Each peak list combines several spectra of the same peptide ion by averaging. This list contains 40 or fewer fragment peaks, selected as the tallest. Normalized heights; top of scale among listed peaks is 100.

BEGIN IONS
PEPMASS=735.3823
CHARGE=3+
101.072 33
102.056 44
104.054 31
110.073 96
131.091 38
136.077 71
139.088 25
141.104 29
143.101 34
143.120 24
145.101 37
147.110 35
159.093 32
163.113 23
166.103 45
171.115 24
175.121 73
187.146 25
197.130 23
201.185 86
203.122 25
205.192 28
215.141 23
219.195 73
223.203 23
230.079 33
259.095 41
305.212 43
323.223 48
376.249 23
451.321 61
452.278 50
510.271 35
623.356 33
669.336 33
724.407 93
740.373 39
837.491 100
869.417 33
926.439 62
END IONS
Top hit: [iTRAQ8plex]-FC[Carbamidomethyl]GAEGLN[Deamidated]NVITLSTFR (0.55); alternatively [iTRAQ8plex]-FC[Carbamidomethyl]GAEGLNN[Deamidated]VITLSTFR (0.45)
Protein: Thiol peroxidase (tpx, P0A862)
Identified fragments (best match):
m/z 102.056: imm E
m/z 175.121: y1
m/z 305.212: whole tag
m/z 452.278: b1
m/z 510.271: y4
m/z 623.356: y5
m/z 669.336: b3
m/z 724.407: y6
m/z 740.373: b4
m/z 837.491: y7
m/z 869.417: b5
m/z 926.439: b6

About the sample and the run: The sample originates from Escherichia coli. Fragmentation was carried out by HCD.